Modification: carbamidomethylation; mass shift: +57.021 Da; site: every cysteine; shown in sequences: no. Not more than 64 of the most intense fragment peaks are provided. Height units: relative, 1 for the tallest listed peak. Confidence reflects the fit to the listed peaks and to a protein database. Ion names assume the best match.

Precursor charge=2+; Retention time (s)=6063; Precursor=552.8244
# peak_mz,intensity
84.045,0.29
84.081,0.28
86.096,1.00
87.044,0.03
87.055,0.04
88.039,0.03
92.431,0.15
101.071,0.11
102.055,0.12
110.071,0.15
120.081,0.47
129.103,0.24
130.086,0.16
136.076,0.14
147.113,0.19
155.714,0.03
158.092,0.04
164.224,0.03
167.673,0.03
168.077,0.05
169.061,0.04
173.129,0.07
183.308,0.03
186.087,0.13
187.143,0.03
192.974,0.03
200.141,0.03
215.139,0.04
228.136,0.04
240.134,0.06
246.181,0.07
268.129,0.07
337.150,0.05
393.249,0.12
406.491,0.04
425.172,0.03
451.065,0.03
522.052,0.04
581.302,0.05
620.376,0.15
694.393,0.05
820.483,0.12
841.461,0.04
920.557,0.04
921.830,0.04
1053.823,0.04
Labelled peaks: 147.113: y1, 246.181: y2, 393.249: y3, 620.376: y5, 186.087: b2, 129.103: y1-H2O, 130.086: y1-NH3, 168.077: b2-H2O, 169.061: b2-NH3, 268.129: b3-NH3, 581.302: b6-H2O, 694.393: b7-H2O, 841.461: b8-H2O, 101.071: a1, 158.092: a2, 200.141: int(IN-CO), 228.136: int(IN), 84.045: Q-NH3 immonium, 84.081: K-NH3 immonium, 86.096: L/I immonium, 87.055: N immonium, 120.081: F immonium
Best candidate: QGVSINLFVK
Match confidence: near certain, 99%
Molecular formula: C51H85N13O14; Calculated monoisotopic mass: 1103.6339 Da; Cleavages seen: 5 of 9; Stretches of unproven order: Q1-G2, V3-I5, N6-L7

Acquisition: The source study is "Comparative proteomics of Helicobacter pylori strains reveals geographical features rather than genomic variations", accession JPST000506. Experimental condition: organism: Helicobacter pylori. The digest was prepared with trypsin.